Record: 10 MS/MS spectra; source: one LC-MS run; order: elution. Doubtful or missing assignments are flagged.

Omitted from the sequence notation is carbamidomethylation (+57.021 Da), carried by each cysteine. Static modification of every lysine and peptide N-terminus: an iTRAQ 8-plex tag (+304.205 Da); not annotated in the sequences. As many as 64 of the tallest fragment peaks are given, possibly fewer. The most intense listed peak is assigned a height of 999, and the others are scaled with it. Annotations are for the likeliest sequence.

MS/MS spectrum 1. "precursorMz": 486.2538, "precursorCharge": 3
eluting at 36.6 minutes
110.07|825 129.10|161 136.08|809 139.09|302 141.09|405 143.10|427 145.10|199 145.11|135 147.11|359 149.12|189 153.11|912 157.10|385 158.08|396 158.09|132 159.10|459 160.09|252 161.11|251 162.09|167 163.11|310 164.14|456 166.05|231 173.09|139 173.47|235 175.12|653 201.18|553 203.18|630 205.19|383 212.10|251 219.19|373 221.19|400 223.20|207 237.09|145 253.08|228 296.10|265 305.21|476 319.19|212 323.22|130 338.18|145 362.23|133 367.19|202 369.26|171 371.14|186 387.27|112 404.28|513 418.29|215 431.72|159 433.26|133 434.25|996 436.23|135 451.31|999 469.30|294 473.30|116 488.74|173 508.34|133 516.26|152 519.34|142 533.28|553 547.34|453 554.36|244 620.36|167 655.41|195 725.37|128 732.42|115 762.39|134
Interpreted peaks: y_1-NH3 158.09 | y_1 175.12 | b_1 434.25 | y_3 436.23 | y_4-NH3 516.26 | a_2 519.34 | y_4 533.28 | b_2 547.34 | y_6 762.39
Candidate peptides: {"ELM[+15.9949]QTPNFR at M+1": "confident, 99%"}
Calculated mass: 1454.7495 Da | Cleavages seen: 6 of 8 | Observed mass: 1455.740 Da (M+1 peak)

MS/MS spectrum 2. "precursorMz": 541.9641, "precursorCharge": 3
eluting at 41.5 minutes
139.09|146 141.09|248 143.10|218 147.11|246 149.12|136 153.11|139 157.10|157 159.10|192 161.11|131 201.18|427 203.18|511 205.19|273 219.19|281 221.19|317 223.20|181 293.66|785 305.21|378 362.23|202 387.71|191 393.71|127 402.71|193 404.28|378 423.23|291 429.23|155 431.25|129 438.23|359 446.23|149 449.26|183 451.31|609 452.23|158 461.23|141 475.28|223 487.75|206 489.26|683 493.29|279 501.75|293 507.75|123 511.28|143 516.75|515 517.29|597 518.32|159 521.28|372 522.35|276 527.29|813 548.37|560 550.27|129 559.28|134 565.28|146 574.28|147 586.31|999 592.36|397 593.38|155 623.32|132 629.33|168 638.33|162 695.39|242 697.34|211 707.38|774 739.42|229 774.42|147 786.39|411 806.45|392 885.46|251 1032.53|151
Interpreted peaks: y_4 2+ 393.71 | y_1 451.31 | b_2-H2O 475.28 | b_2 493.29 | y_2 548.37 | b_3 592.36 | y_3-H2O 697.34 | b_4 739.42 | y_4 786.39 | y_5 885.46 | y_6 1032.53
Candidate peptides: {"TSVFVAEPK + a calcium ion in place of two protons (+37.947 Da) (site open)": "probable, 90%"}
Observed mass: 1622.870 Da

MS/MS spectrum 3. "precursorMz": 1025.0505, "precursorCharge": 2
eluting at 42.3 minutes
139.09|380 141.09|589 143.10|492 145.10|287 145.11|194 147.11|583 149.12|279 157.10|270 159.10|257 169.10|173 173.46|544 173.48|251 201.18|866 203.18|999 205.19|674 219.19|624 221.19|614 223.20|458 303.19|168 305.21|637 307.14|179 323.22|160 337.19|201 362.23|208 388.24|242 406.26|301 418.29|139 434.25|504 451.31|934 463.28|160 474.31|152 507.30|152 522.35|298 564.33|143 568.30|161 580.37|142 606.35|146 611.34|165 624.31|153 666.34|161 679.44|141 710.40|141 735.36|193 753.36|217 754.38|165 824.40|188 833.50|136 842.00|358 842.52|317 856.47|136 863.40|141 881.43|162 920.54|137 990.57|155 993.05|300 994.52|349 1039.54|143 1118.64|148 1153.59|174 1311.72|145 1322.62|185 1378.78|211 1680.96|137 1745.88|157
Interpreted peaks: intact tag 305.21 | a_1 406.26 | b_1 434.25 | y_1 451.31 | a_2 507.30 | y_2 522.35 | b_3 666.34 | b_4-H2O 735.36 | b_4 753.36 | b_5 824.40 | b_6-H2O 863.40 | b_6 881.43 | b_7 994.52
Candidate peptides: {"ETMSAGLTGAM[+15.9949]GVAK at M+1": "confident, 99%"}
Calculated mass: 2047.0903 Da | Cleavages seen: 8 of 14 | Observed mass: 2048.086 Da (M+1 peak)

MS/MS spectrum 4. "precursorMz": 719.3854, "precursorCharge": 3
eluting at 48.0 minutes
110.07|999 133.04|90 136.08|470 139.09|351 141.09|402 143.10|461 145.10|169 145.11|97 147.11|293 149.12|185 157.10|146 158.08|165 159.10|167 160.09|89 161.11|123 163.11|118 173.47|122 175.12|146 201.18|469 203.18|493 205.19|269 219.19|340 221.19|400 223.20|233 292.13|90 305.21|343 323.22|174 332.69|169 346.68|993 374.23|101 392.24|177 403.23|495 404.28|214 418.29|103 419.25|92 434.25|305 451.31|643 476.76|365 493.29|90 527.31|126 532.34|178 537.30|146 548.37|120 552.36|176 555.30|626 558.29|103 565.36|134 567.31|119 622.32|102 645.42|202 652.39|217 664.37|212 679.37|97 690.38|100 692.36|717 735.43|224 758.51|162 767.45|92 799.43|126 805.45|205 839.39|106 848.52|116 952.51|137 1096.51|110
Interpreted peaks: Imm-H 110.07 | Imm-Y 136.08 | internal YQ 292.13 | b_3 2+ 346.68 | b_1 392.24 | b_4 2+ 403.23 | y_1 451.31 | b_5 2+ 476.76 | a_2 527.31 | b_2-H2O 537.30 | b_2 555.30 | b_6 2+ 558.29 | y_2 565.36 | b_7 2+ 622.32 | y_3 652.39 | a_3 664.37 | b_3 692.36 | y_4 799.43 | b_4 805.45 | b_5 952.51
Candidate peptides: {"SYHIFYQIM[+15.9949]SNK at M+1": "confident, 99%"}
Calculated mass: 2154.1393 Da | Cleavages seen: 11 of 11 | Observed mass: 2155.134 Da (M+1 peak)

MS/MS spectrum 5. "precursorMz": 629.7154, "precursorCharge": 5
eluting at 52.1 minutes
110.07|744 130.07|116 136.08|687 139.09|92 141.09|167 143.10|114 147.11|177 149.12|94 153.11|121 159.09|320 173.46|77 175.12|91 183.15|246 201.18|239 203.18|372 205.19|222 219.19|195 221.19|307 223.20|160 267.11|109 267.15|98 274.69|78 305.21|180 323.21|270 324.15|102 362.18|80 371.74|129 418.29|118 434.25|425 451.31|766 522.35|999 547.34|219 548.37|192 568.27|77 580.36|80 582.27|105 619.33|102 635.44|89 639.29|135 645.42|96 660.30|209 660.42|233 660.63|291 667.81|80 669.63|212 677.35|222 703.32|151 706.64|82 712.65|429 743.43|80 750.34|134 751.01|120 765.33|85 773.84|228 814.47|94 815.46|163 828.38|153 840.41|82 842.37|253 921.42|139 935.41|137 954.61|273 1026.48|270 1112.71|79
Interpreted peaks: Imm-H 110.07 | Imm-Y 136.08 | Imm-W 159.09 | internal HW 324.15 | b_1 434.25 | y_1 451.31 | y_2 522.35 | b_7 2+ 582.27 | y_3 635.44 | b_8 2+ 639.29 | b_9 2+ 667.81 | b_14 3+ 669.63 | b_3 677.35 | b_15 3+ 712.65 | b_16 3+ 750.34 | b_11-NH3 2+ 765.33 | b_11 2+ 773.84 | b_4 840.41 | b_12 2+ 842.37 | b_13 2+ 935.41 | b_6 1026.48
Candidate peptides: {"EWGYADHNGPDHWHELYPIAK at M+1": "confident, 99%"}
Calculated mass: 3142.5511 Da | Cleavages seen: 16 of 20 | Observed mass: 3143.541 Da (M+1 peak)

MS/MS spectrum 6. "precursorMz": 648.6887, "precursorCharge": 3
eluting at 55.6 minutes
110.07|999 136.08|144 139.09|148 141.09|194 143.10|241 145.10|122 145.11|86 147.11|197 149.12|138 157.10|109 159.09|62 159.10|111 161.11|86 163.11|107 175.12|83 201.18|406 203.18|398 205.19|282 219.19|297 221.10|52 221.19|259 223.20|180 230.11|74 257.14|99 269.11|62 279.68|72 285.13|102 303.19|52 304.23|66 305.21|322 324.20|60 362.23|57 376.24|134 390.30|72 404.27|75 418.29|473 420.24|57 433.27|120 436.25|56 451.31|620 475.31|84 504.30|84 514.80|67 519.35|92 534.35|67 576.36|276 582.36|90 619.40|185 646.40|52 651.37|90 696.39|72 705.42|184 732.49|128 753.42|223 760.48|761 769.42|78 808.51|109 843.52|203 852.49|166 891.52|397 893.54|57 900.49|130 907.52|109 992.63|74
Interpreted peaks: Imm-H 110.07 | Imm-Y 136.08 | internal TGA 230.11 | a_1 390.30 | b_1 418.29 | y_1 451.31 | b_7 2+ 514.80 | b_2 519.35 | b_3 576.36 | y_2 582.36 | y_3 696.39 | a_5 732.49 | y_4 753.42 | b_5 760.48 | b_6 891.52
Candidate peptides: {"LTGAIMHYGNMK": "likely, 80%"}
Observed mass: 1943.044 Da

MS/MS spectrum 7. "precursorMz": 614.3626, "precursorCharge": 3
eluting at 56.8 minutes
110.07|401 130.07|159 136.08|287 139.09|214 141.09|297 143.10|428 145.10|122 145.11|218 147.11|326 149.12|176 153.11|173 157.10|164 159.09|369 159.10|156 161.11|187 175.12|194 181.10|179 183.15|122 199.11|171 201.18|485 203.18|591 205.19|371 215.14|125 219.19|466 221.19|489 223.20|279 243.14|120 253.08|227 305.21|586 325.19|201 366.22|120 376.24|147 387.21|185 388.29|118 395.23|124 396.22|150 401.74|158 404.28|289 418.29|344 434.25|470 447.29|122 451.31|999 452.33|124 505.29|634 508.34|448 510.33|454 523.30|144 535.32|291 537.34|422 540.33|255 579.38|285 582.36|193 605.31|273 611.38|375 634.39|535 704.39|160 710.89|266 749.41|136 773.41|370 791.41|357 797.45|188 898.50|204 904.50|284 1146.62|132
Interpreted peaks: intact tag 305.21 | y_1 451.31 | y_2 508.34 | y_3 579.38 | b_3 605.31 | b_4 704.39 | b_5-H2O 773.41 | b_5 791.41 | b_6 904.50 | b_8 1146.62
Candidate peptides: {"GQDVSILEIAGK at M+3": "confident, 99%"}
Calculated mass: 1837.0770 Da | Cleavages seen: 8 of 11 | Observed mass: 1840.066 Da (M+3 peak)

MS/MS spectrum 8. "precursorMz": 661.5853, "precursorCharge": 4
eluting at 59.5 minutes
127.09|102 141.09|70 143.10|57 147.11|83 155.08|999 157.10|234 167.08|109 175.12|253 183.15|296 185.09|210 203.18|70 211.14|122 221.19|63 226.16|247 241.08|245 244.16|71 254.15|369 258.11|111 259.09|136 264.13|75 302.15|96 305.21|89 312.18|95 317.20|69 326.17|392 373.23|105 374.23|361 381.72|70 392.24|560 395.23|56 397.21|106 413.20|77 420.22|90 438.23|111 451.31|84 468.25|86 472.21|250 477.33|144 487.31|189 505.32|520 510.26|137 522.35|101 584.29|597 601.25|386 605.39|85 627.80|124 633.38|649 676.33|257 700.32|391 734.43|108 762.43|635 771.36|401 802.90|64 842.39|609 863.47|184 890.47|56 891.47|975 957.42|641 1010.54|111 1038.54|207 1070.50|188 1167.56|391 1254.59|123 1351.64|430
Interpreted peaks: internal PG-CO 127.09 | internal PG 155.08 | internal GV 157.10 | internal PS-H2O 167.08 | y_1 175.12 | internal PL-CO 183.15 | internal PS 185.09 | internal PL 211.14 | internal EE-H2O 241.08 | internal PGV 254.15 | internal QE 258.11 | internal EE 259.09 | internal FPG 302.15 | y_2 312.18 | internal PLD 326.17 | b_1 392.24 | internal PSPL 395.23 | internal PLDA 397.21 | internal SPLD 413.20 | internal PGVPS 438.23 | internal PLDAA 468.25 | y_3 472.21 | a_2 477.33 | b_2-H2O 487.31 | b_2 505.32 | internal PSPLD 510.26 | y_10 2+ 584.29 | y_4 601.25 | a_3 605.39 | y_11 2+ 627.80 | b_3 633.38 | y_12 2+ 676.33 | y_5 700.32 | a_4 734.43 | b_4 762.43 | y_6 771.36 | y_15 2+ 802.90 | y_7 842.39 | a_5 863.47 | b_5 891.47 | y_8 957.42 | a_6 1010.54 | b_6 1038.54 | y_9 1070.50 | y_10 1167.56 | y_11 1254.59 | y_12 1351.64
Candidate peptides: {"SLQEEFPGVPSPLDAAVECHR at M+1": "confident, 99%"}
Calculated mass: 2641.3113 Da | Cleavages seen: 18 of 20 | Observed mass: 2642.312 Da (M+1 peak)

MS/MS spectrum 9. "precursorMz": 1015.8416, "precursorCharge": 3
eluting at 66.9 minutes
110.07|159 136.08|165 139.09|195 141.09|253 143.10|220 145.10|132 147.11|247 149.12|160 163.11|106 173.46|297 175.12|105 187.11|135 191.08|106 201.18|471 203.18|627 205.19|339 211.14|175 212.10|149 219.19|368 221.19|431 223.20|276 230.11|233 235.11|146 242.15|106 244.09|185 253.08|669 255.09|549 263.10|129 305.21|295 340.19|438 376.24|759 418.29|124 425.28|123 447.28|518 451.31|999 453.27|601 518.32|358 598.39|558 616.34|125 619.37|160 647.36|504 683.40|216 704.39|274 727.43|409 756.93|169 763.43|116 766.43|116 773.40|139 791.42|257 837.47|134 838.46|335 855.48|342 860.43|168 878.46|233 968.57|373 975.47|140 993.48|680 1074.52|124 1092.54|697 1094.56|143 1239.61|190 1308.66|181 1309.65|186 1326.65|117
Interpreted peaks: internal QT-H2O 212.10 | internal QT 230.11 | internal FS 235.11 | internal QI 242.15 | internal DQ 244.09 | internal FD 263.10 | b_1 376.24 | b_2 447.28 | y_1 451.31 | b_3 518.32 | y_2 598.39 | a_4 619.37 | b_4 647.36 | b_5 704.39 | y_3 727.43 | b_6-H2O 773.40 | b_6 791.42 | y_4-H2O 837.47 | y_4-NH3 838.46 | y_4 855.48 | b_7-H2O 860.43 | b_7 878.46 | y_5 968.57 | b_8-H2O 975.47 | b_8 993.48 | b_9-H2O 1074.52 | b_9 1092.54 | b_10 1239.61 | b_11-H2O 1308.66 | b_11-H2O 13C 1309.65 | b_11 1326.65
Candidate peptides: {"AAAEGSSN[+0.9840]VFSMFDQTQIQEFK at M+1": "probable, 90%"}
Calculated mass: 3043.5058 Da | Cleavages seen: 16 of 21 | Observed mass: 3044.503 Da (M+1 peak)

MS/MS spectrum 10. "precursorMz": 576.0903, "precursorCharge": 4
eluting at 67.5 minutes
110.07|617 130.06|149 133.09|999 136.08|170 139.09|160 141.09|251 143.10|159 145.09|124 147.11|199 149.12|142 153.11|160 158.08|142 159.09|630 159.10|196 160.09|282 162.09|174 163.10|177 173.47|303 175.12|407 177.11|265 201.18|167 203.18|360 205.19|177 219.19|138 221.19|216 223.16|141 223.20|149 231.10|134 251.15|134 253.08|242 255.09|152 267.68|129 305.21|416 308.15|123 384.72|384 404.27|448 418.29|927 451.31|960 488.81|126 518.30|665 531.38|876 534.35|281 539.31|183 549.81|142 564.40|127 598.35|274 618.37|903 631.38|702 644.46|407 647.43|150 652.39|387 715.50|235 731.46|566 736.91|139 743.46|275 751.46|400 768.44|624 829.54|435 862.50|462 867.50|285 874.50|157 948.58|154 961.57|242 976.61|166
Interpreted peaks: b_1 418.29 | y_1 451.31 | b_2 531.38 | y_2-CH4SO 534.35 | y_2 598.35 | b_3 644.46 | y_3-CH4SO 647.43 | b_4 715.50 | b_5 829.54 | b_6 976.61
Candidate peptides: {"ILLANFLAQTEALM[+15.9949]K at M+1": "probable, 95%"}
Calculated mass: 2299.3435 Da | Cleavages seen: 8 of 14 | Observed mass: 2300.332 Da (M+1 peak)

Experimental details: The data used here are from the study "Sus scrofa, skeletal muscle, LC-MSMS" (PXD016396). The sample was taken from Sus scrofa domesticus. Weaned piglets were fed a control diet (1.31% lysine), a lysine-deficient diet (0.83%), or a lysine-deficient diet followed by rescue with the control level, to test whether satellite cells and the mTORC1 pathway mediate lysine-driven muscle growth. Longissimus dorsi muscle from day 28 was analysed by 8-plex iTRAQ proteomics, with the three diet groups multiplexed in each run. The sample: run type: fraction series; strain: Duroc x Landrace x Large White crossbred; material: longissimus dorsi skeletal muscle; multiplexed diets: control (1.31% lysine), lysine deficiency (0.83% lysine), lysine rescue, pooled reference; fraction: 14. Proteolytic enzyme: trypsin. These are HCD spectra acquired on Orbitrap Fusion.